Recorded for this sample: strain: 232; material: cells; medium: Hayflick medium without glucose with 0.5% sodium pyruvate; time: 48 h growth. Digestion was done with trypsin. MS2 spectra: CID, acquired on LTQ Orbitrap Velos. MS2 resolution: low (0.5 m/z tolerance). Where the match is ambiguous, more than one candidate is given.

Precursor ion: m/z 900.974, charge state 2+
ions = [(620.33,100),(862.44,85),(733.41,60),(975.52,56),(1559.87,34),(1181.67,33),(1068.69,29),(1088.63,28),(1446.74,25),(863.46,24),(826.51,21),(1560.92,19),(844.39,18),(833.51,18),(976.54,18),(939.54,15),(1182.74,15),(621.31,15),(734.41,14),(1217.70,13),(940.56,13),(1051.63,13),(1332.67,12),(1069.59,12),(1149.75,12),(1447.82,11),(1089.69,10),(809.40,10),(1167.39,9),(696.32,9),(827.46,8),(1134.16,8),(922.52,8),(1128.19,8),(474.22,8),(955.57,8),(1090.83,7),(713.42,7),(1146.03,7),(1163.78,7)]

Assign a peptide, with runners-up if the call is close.
IQINDELIELPNFDK
Chance of being right: 0.99
Not ruled out: -

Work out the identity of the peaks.
620.33 (y5) | 621.31 (y5 isotope) | 696.32 (b6-NH3) | 713.42 (b6) | 733.41 (y6) | 734.41 (y6 isotope) | 809.40 (b7-NH3) | 826.51 (b7) | 827.46 (b7 isotope) | 844.39 (y14(2+) or y7-H2O) | 862.44 (y7) | 863.46 (y7 isotope) | 922.52 (b8-NH3) | 939.54 (b8) | 975.52 (y8) | 976.54 (y8 isotope) | 1051.63 (b9-NH3) | 1068.69 (b9) | 1069.59 (b9 isotope) | 1088.63 (y9) | 1089.69 (y9 isotope) | 1163.78 (b10-H2O) | 1181.67 (b10) | 1182.74 (b10 isotope) | 1217.70 (y10) | 1332.67 (y11) | 1446.74 (y12) | 1447.82 (y12 isotope) | 1559.87 (y13) | 1560.92 (y13 isotope)

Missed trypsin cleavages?
None were missed.

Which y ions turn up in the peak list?
y5, y6, y7, y8, y9, y10, y11, y12 and y13.

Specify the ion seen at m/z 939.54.
The signal at m/z 939.54 is annotated b8: the first 8 residues (IQINDELI), charge 1+.